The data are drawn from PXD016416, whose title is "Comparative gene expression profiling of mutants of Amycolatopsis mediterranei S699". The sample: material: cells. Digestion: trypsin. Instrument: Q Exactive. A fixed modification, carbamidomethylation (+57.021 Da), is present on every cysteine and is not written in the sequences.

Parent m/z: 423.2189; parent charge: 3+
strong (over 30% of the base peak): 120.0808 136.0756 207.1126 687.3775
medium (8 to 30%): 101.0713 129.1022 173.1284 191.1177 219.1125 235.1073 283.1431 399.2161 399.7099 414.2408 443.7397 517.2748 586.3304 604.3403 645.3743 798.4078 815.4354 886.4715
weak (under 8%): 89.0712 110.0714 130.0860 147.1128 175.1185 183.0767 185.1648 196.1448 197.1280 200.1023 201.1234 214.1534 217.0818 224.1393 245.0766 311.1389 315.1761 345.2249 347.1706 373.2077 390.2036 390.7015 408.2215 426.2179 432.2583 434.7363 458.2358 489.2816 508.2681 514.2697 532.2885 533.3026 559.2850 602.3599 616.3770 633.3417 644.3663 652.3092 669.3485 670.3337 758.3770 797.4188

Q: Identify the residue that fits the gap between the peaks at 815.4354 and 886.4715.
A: Observed 71.0361, residue mass 71.0371, matched to alanine (A).

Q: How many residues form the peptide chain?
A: Residue count: 11.

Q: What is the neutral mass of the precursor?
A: 1266.635 Da, obtained as 3 × (m/z − 1.00728).

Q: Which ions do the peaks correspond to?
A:
ion	m/z
y1 +K	147.1128
y3 +PE	373.2077
y5 +GR	586.3304
y6 +T	687.3775
y7 +Q	815.4354
y7++	408.2215
y8 +A	886.4715
y8++	443.7397
y9++ +F	517.2748
b2 +AY	235.1073
y1-H2O	129.1022
y1-NH3	130.0860
y7-H2O	797.4188
y7-NH3	798.4078
y7-H2O++	399.2161
y7-NH3++	399.7099
y8-H2O++	434.7363
y9-H2O++	508.2681
a2	207.1126
internal-FA-CO	191.1177
internal-AQ	200.1023
internal-FA	219.1125
internal-YF-CO	283.1431
internal-YF	311.1389
internal-TGR	315.1761
internal-FAQ	347.1706
imm(Q)	101.0713
imm(F)	120.0808
imm(Y)	136.0756

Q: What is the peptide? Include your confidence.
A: AYFAQTGRPEK
Conf.: 0.99
Other contenders: -
Likely also present: QLATSGIR [z=2] - y1 175.1185, y3 345.2249, y4 432.2583, y5 533.3026, y6 604.3403